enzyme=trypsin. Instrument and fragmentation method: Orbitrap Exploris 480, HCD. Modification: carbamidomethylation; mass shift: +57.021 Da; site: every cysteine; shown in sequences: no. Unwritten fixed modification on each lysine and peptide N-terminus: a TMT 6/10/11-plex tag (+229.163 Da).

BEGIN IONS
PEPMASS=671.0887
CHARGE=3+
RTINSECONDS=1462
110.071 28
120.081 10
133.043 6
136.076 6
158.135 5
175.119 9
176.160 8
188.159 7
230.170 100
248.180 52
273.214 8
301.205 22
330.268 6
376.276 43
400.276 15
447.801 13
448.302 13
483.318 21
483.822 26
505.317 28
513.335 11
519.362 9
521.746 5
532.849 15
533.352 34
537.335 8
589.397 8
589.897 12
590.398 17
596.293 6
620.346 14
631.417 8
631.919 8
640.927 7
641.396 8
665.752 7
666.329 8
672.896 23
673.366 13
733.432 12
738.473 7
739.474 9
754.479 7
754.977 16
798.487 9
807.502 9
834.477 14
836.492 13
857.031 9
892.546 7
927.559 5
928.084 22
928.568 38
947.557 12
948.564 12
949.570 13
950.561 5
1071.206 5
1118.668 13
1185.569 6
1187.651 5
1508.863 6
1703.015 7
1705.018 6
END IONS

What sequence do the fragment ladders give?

The precursor's neutral mass is 2010.244 Da, given m/z 671.0887 and charge 3+.

Reading the y ions from the C-terminus, with water plus a proton (19.018) as the start:
y1 376.276: +357.258 = K(+229.16)
y2 505.317: +129.041 = E
y3 620.346: +115.029 = D
y4 733.432: +113.086 = L/I
y5 834.477: +101.045 = T
y6 947.557: +113.080 = L/I
Going from the last y ion to the whole peptide (MH+): 1063.69 = an unassigned stretch

Start at 1.007 (a proton) and follow the b series from the N-terminus:
b1 301.205: +300.198 = A with the terminal +229.16
b2 400.276: +99.071 = V
b3 537.335: +137.059 = H

b 537.335 plus y 947.557 differs from the neutral mass plus two protons by 527.37 = an unassigned stretch

That gives AVH<527.37>LTLDEK; these steps do not settle the rest. Any L could be I.

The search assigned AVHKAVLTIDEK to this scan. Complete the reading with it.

527.37: K[TMT6plex]AV, 527.363 by calculation
Total: 2010.245 Da calculated, 2010.244 Da from the precursor.

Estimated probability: 0.99
Fragment assignments:
230.17 → intact tag
376.28 → y1
505.32 → y2
110.07 → imm. H
483.82 → b5^2+ iso1
301.21 → b1
483.32 → b5^2+
400.28 → b2
532.85 → b6^2+
620.35 → y3
834.48 → y5
448.30 → b4^2+ iso1
949.57 → y6 iso2
447.80 → b4^2+
948.56 → y6 iso1
733.43 → y4
947.56 → y6
273.21 → a1
631.92 → b8-NH3^2+ iso1
589.40 → b7^2+
537.34 → b3
631.42 → b8-NH3^2+